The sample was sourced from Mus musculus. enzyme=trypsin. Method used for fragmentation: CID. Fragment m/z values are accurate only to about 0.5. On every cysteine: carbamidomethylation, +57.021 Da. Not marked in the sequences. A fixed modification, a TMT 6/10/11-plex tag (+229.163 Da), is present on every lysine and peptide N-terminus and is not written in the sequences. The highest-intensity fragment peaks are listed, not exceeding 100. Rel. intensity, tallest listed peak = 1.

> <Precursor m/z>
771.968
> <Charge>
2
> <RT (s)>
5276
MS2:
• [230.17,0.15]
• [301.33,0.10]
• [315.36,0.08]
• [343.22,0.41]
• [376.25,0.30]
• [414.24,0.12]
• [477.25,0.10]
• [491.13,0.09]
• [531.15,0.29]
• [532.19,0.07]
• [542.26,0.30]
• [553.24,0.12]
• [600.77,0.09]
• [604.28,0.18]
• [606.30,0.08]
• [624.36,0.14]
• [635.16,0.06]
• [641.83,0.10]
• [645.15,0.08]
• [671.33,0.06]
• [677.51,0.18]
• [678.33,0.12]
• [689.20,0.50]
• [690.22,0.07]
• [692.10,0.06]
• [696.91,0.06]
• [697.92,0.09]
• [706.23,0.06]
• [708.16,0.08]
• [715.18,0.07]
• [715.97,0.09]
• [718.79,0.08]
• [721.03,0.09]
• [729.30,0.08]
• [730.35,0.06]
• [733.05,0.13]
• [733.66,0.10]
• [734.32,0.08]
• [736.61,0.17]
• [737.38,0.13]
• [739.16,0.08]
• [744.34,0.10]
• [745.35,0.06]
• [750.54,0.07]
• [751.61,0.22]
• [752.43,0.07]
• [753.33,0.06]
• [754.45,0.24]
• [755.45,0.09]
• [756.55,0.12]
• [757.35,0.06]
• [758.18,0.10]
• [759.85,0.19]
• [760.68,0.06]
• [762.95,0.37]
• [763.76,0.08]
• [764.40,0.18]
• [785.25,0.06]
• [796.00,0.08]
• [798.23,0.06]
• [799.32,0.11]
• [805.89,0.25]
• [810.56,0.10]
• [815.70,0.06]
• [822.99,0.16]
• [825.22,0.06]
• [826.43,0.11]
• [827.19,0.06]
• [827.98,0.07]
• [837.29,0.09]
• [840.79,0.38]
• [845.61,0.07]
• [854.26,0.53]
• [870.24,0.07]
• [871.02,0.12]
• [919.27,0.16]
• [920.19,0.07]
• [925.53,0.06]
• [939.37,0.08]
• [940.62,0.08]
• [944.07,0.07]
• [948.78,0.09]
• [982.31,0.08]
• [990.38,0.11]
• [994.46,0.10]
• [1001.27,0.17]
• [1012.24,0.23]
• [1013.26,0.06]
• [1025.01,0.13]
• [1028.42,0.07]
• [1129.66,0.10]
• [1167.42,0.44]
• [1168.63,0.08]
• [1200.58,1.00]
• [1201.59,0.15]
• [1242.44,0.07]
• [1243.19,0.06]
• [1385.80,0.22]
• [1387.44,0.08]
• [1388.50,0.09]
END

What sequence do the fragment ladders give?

Charge 2+ and m/z 771.968 put the neutral mass of the precursor at 1541.921 Da.

y series, C-terminal end first, starting from the mass of water plus a proton (19.018):
y1 376.25: +357.23 = K(+229.16)
y2 491.13: +114.88 = D
y3 604.28: +113.15 = L/I
y5 919.27: +314.99 = possibly E + W
y6 990.38: +71.11 = A
y8 1200.58: +210.20 = possibly L/I + P
Delta (MH+ - last y): 342.35 = L/I with the terminal +229.16

From the N-terminus, the b series, with one proton (1.007) as its origin:
b1 343.22: +342.21 = L/I with the terminal +229.16
b3 553.24: +210.02 = possibly L/I + P
b4 624.36: +71.12 = A
b5 810.56: +186.20 = W
b6 939.37: +128.81 = E
b8 1167.42: +228.05 = possibly D + L/I, or E + V, or M + P, or N + N
From the final b ion to the full peptide (MH+, water subtracted): 357.50 = K(+229.16)

What the steps support is L[210.02]AWELDK; they leave the rest open. Mass does not tell L from I, so L stands for either.

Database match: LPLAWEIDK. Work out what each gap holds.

- PL: calculated 210.137, observed 210.02
Peptide mass: 1541.922 Da (calculated).

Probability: 99%
Ion assignments:
a1: 315.36
b1: 343.22
y1: 376.25
y2: 491.13
b3: 553.24
y8²⁺: 600.77
y3: 604.28
b4-H2O: 606.30
b4: 624.36
parent-H2O²⁺: 762.95
b5: 810.56
y5: 919.27
y5 13C: 920.19
b6: 939.37
y6: 990.38
b8: 1167.42
y8: 1200.58
y8 13C: 1201.59